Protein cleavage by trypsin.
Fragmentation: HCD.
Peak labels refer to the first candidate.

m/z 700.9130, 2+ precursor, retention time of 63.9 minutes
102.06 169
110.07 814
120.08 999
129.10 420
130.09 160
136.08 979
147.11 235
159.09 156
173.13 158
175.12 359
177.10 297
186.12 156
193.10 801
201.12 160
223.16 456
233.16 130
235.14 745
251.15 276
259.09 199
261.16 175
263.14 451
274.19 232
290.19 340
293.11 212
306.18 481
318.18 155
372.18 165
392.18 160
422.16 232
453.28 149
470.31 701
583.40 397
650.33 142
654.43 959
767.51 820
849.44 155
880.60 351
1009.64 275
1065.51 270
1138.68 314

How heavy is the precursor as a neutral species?
It comes to 1399.811 Da, via (m/z − 1.00728) × 2.

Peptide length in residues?
12 residues in total.

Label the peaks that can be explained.
136.08	Y immonium
654.43	y6
767.51	y7
235.14	a2
470.31	y4
263.14	b2
583.40	y5
175.12	y1
880.60	y8
1138.68	y10
1009.64	y9
422.16	internal-YEE
274.19	y2
293.11	internal-YE
259.09	internal-EE
102.06	E immonium
372.18	internal-EEL
392.18	b3
453.28	y4-NH3

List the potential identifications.
VYEELLAIPVVR
Match confidence: confident, 99%

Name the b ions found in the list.
b2 and b3.